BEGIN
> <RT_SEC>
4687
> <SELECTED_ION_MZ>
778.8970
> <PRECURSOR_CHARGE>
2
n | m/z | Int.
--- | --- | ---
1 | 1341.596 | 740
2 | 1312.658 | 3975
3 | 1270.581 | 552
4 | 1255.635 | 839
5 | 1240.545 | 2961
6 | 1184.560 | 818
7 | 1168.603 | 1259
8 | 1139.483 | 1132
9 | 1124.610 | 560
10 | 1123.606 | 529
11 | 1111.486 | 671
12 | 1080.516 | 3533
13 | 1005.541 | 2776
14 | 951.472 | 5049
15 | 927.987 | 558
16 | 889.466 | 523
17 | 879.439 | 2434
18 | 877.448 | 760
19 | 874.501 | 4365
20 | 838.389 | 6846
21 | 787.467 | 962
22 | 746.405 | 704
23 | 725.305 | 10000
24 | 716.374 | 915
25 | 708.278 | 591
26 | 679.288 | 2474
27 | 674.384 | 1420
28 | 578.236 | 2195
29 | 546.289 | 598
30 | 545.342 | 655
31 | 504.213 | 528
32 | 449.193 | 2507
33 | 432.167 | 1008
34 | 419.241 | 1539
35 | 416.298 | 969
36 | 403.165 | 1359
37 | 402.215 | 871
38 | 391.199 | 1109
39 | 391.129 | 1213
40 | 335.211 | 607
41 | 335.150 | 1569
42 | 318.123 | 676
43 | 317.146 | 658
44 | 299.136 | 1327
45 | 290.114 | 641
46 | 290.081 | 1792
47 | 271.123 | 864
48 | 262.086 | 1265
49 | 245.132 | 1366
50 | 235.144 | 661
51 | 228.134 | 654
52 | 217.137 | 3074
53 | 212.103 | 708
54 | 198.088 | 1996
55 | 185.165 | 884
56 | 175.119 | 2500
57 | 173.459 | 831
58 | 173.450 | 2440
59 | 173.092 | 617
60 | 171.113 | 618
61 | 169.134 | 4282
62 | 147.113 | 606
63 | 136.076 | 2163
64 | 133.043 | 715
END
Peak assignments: y1 +K at 147.11; y3 +IR at 416.30; y4 +E at 545.34; y5 +E at 674.38; y6 +I at 787.47; y7 +S at 874.50; y8 +M at 1005.54; y9 +Y at 1168.60; y10 +S at 1255.64; y11 +G at 1312.66; b2 +LM at 245.13; a2 at 217.14; immonium Y at 136.08
Proposed sequence: LMGSYMSIEEIRK (prob. 95%)
PTMs: none; Precursor mass error: +3.6 ppm; Backbone bonds with an ion: 10 of 12; Protein's organism: Fusobacterium nucleatum; Order not fixed by the main ion series: L1-M2, I11-R12
Probable second peptide in the scan: GSATC[Carbamidomethyl]ELIFENC[Carbamidomethyl]R [z=2] - y1 at 175.12; b4 at 317.15; y2 at 335.15; y3 at 449.19; y4 at 578.24; y5 at 725.31; y6 at 838.39; y7 at 951.47; y8 at 1080.52; y9 at 1240.55; y10 at 1341.60

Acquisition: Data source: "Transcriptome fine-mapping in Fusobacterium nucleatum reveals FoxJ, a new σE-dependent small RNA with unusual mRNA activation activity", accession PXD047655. The material is from Fusobacterium nucleatum subsp. nucleatum ATCC 23726. Sample conditions: strain: ATCC 23726; material: cells; genome: NZ_CP028109.1. Cleaved with trypsin. Spectra from Orbitrap Fusion, fragmentation method HCD.